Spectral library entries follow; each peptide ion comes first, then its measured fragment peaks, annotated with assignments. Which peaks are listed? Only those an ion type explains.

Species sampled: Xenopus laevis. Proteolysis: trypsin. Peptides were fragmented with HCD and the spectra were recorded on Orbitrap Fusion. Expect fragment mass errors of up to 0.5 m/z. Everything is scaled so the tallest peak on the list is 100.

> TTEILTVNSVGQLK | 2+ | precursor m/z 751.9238
129.14 53 y(1)-H2O
175.10 56 a(2)
185.08 68 b(2)-H2O
203.12 24 b(2)
243.11 36 y(2)-NH3
314.18 95 b(3)-H2O
332.11 63 b(3)
417.22 21 a(4)
427.14 26 b(4)-H2O
445.20 77 y(4) or b(4)
745.37 65 y(7)
746.37 31 y(7) iso1
844.45 37 y(8)
927.48 17 y(9)-H2O
945.47 100 y(9)
959.36 16 b(9)
1041.48 27 b(10)-NH3
1042.55 12 b(10)-NH3 iso1
1058.52 93 y(10) or b(10)
1171.66 37 y(11)
1172.73 24 y(11) iso1
1300.73 20 y(12)
1301.70 18 y(12) iso1
How sure: very high, 99%

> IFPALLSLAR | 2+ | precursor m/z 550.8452
120.18 11 imm. F
175.07 8 y(1)
233.17 49 a(2)
261.18 11 b(2)
359.19 5 y(3)
420.91 86 y(8)++
446.24 29 y(4)
447.22 9 y(4) iso1
494.25 3 y(9)++
541.26 5 y(5)-H2O
559.27 41 y(5)
560.31 17 y(5) iso1
672.40 47 y(6)
673.38 22 y(6) iso1
743.41 40 y(7)
744.41 21 y(7) iso1
823.39 4 y(8)-NH3
840.47 100 y(8)
987.50 2 y(9)
988.40 2 y(9) iso1
How sure: very high, 99%